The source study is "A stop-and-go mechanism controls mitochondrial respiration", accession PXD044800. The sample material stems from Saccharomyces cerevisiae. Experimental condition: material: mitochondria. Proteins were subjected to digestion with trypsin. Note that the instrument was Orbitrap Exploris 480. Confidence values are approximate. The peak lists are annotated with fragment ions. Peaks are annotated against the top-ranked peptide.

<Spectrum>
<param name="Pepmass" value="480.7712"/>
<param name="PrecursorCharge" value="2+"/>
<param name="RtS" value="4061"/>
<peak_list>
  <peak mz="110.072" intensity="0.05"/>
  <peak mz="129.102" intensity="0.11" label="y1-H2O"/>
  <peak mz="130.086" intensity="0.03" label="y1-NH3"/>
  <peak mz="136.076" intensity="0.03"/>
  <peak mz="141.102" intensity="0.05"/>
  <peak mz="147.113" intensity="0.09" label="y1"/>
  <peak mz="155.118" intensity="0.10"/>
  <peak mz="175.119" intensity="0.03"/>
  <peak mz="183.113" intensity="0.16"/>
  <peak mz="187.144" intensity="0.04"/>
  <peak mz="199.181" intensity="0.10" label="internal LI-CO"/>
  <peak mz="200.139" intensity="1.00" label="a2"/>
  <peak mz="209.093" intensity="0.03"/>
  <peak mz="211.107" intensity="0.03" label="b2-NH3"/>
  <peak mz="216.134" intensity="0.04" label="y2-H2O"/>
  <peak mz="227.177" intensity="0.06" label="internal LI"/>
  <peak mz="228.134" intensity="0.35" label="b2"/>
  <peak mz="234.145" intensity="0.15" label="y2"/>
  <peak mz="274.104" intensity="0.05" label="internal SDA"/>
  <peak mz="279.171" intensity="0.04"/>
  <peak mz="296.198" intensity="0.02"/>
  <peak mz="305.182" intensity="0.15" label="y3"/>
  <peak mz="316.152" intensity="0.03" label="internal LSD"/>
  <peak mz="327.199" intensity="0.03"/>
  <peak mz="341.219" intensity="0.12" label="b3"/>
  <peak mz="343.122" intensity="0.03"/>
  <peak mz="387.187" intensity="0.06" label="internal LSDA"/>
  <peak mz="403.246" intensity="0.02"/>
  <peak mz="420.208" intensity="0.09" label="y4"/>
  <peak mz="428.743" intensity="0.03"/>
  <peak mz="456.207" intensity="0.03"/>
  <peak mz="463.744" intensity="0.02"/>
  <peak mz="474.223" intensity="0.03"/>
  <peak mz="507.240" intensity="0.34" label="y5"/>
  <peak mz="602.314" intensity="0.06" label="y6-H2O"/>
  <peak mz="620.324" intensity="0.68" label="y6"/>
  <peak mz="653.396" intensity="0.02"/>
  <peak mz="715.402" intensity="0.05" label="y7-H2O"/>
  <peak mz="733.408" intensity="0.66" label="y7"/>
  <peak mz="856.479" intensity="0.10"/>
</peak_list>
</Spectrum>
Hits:
- NLILSDASK, probability 99%
Mods: none
Molecular formula: C41H73N11O15
Explained intensity: 83%
Bonds covered: 7 of 8
Protein's organism: Saccharomyces cerevisiae